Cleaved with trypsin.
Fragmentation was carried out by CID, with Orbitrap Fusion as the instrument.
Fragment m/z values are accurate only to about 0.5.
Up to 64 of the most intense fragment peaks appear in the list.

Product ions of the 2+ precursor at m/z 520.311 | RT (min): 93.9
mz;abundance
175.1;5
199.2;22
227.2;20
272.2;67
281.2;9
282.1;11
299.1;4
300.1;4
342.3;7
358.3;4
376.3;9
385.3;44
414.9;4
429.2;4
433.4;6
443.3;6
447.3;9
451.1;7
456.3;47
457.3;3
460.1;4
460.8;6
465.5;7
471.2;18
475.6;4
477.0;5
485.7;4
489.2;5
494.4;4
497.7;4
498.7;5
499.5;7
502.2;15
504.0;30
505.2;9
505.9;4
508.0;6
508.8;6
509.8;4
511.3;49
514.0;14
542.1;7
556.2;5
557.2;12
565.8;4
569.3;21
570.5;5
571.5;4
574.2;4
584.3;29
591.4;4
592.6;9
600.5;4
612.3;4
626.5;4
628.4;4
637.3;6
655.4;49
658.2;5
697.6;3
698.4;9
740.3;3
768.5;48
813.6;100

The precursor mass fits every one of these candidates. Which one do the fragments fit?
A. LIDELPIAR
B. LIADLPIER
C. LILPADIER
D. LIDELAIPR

D

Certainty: 0.99
Assignments:
| m/z | ion |
|---|---|
| 175.1 | y1 |
| 199.2 | a2 |
| 227.2 | b2 |
| 272.2 | y2 |
| 342.3 | b3 |
| 385.3 | y3 |
| 443.3 | a4 |
| 456.3 | y4 |
| 457.3 | y4 iso1 |
| 471.2 | b4 |
| 511.3 | precursor-H2O²⁺ |
| 569.3 | y5 |
| 570.5 | y5 iso1 |
| 584.3 | b5 |
| 655.4 | b6 |
| 698.4 | y6 |
| 768.5 | b7 |
| 813.6 | y7 |